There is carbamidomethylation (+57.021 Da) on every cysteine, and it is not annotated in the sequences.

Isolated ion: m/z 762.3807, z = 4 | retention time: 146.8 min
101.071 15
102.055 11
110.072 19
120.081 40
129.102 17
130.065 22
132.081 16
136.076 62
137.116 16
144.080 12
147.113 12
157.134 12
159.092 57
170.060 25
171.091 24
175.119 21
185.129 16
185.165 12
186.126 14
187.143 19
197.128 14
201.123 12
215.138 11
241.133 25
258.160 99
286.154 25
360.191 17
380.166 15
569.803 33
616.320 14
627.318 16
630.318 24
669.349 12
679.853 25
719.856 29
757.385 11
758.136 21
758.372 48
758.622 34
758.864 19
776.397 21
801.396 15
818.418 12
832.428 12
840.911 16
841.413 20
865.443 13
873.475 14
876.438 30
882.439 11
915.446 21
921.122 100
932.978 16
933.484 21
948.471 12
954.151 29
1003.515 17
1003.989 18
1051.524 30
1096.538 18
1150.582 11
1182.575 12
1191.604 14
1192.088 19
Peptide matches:
1. WVGGQHPCFIIAEIGQN(deam)HQGDLDVAKR: 85%
2. WVGGQHPCFIIAEIGQ(deam)NHQGDLDVAKR: 10%
The site of the modification is ambiguous.
Modifications: deamidation on N17
Cleavages seen: 13 of 26
Neutral mass: 3045.494 Da
Fragment matches (best match):
- 101.071: imm Q
- 102.055: imm E
- 110.072: imm H
- 120.081: imm F
- 157.134: int(IA-CO)
- 159.092: imm W
- 175.119: y1
- 185.129: int(IA)
- 258.160: a2
- 286.154: b2
- 380.166: int(GGQH)
- 569.803: y10++
- 627.318: y11++
- 719.856: y13++
- 776.397: y14++
- 840.911: y15++
- 841.413: y15++ isotope
- 873.475: y8
- 876.438: y16++
- 915.446: b25+++
- 921.122: y25+++
- 932.978: y17++
- 933.484: y17++ isotope
- 954.151: y26+++
- 1191.604: y21++

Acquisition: Origin (species): Homo sapiens. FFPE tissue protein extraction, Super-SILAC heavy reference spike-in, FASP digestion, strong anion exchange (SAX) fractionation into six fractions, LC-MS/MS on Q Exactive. Sample conditions: material: prostate tissue (FFPE radical prostatectomy); extract: whole cell protein extract, SAX fractionated; method: Super-SILAC spike-in reference, Q Exactive. Proteins were proteolysed with trypsin. Method used for fragmentation: HCD.